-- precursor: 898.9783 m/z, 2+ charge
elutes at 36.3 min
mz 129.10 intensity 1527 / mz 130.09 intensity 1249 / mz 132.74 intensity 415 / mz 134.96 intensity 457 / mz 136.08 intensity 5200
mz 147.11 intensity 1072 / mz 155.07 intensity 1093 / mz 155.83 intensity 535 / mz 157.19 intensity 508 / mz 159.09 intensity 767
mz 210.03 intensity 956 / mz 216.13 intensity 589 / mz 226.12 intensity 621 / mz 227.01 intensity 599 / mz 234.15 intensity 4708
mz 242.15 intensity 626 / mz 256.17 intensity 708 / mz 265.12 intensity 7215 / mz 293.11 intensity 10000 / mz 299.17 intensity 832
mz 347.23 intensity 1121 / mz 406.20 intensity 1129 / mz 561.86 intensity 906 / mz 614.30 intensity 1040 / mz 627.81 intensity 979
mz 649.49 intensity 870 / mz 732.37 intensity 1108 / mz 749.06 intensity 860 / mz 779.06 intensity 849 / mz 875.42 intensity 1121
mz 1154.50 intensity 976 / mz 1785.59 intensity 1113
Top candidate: YEIANFDDKLAAVISK
Confidence: strong
Modified residues: none
Formula: C82H129N19O26
Calculated monoisotopic mass: 1795.9356 Da
Precursor error: +3.6 ppm
Intensity explained: 70%
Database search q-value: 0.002
Residues whose order the peaks leave open: Y1-E2, A4-V13
What each peak is:
mz 129.10 intensity 1527 <y1-H2O> / mz 130.09 intensity 1249 <y1-NH3> / mz 132.74 intensity 415 <?> / mz 134.96 intensity 457 <?> / mz 136.08 intensity 5200 <imm Y>
mz 147.11 intensity 1072 <y1> / mz 155.07 intensity 1093 <?> / mz 155.83 intensity 535 <?> / mz 157.19 intensity 508 <?> / mz 159.09 intensity 767 <?>
mz 210.03 intensity 956 <?> / mz 216.13 intensity 589 <y2-H2O> / mz 226.12 intensity 621 <?> / mz 227.01 intensity 599 <?> / mz 234.15 intensity 4708 <y2>
mz 242.15 intensity 626 <int. AAV> / mz 256.17 intensity 708 <int. LAA> / mz 265.12 intensity 7215 <a2> / mz 293.11 intensity 10000 <b2> / mz 299.17 intensity 832 <int. IAN>
mz 347.23 intensity 1121 <y3> / mz 406.20 intensity 1129 <b3> / mz 561.86 intensity 906 <?> / mz 614.30 intensity 1040 <?> / mz 627.81 intensity 979 <?>
mz 649.49 intensity 870 <?> / mz 732.37 intensity 1108 <?> / mz 749.06 intensity 860 <?> / mz 779.06 intensity 849 <?> / mz 875.42 intensity 1121 <?>
mz 1154.50 intensity 976 <?> / mz 1785.59 intensity 1113 <?>

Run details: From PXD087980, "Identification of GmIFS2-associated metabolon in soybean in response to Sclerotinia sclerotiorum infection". The sample under study is from Glycine max. The study looks for proteins that associate with soybean isoflavone synthase 2 (GmIFS2) in stems infected with Sclerotinia sclerotiorum, to characterise the isoflavonoid metabolon linked to glyceollin biosynthesis. GmIFS2-YFP transgenic plants were pulled down with anti-GFP beads and compared with wild-type extracts spiked with recombinant YFP, with three biological replicates per group. The digestion used trypsin. Measured on Q Exactive.